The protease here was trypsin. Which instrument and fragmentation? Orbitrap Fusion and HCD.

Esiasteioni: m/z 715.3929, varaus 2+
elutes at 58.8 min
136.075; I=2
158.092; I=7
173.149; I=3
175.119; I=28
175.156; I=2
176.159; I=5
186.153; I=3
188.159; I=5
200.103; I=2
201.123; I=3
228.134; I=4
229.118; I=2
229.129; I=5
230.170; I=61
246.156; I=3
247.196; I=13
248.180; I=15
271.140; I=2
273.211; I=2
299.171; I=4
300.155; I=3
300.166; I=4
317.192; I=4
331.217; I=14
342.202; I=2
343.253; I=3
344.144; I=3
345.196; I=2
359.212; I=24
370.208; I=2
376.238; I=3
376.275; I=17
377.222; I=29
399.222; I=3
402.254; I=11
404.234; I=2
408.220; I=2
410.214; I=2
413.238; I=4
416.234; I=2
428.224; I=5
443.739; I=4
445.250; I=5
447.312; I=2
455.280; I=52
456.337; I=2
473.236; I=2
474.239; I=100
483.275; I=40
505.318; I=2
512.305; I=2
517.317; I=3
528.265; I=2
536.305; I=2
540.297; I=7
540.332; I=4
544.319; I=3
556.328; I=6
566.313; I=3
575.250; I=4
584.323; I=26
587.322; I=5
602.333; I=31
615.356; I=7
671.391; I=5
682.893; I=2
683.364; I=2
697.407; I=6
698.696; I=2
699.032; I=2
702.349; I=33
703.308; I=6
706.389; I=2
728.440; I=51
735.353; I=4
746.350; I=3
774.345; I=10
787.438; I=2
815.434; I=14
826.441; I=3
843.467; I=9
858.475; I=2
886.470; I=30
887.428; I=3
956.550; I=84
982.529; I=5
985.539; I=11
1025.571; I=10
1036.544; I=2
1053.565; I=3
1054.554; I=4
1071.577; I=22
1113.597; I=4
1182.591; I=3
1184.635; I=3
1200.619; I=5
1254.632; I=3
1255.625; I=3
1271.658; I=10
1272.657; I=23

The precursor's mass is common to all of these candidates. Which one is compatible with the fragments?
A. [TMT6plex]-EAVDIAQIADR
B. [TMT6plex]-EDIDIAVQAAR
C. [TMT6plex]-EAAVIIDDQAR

B, i.e. [TMT6plex]-EDIDIAVQAAR. b and y ion matches: 4 for A, 19 for B and 5 for C.

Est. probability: 99%
Annotated peaks:
175.119 → y1
246.156 → y2
317.192 → y3
445.250 → y4
544.319 → y5
615.356 → y6
728.440 → y7
843.467 → y8
956.550 → y9
1071.577 → y10
359.212 → b1
474.239 → b2
587.322 → b3
702.349 → b4
815.434 → b5
886.470 → b6
985.539 → b7
1113.597 → b8
1184.635 → b9
158.092 → y1-NH3
229.129 → y2-NH3
300.166 → y3-NH3
428.224 → y4-NH3
826.441 → y8-NH3
1053.565 → y10-H2O
1054.554 → y10-NH3
331.217 → a1
787.438 → a5
858.475 → a6
706.389 → parent-H2O 2+
200.103 → int QA
201.123 → int DI-CO
228.134 → int VQ
229.118 → int DI
271.140 → int QAA
299.171 → int AVQ
300.155 → int DIA
342.202 → int IDI
344.144 → int DID
370.208 → int AVQA
399.222 → int DIAV
413.238 → int IDIA
230.170 → whole tag